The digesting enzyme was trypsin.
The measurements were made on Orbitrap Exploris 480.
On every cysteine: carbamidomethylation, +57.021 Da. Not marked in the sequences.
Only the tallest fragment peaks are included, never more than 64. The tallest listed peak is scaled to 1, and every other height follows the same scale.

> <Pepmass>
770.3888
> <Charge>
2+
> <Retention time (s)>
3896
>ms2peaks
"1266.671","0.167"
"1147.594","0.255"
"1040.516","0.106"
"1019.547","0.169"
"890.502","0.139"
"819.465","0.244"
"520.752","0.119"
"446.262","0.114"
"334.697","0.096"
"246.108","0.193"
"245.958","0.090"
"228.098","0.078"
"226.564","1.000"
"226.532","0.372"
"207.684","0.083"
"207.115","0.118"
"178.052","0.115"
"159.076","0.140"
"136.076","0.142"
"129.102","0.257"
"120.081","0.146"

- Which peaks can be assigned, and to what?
  - y4+, 446.262
- y7+ +PLY, 819.465
- y8+ +A, 890.502
- y9+ +E, 1019.547
- y11+ +GA, 1147.594
- b2+ +SA, 159.076
- b3+ +S, 246.108
- y1-H2O+, 129.102
- b3-H2O+, 228.098
- imm. F, 120.081
- imm. Y, 136.076

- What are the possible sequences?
  SASFGAEAPLYEAVK
Assignment confidence: 99%
Next best: n/a

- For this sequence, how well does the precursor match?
  The error is +0.9 ppm relative to the theoretical m/z of 770.3881.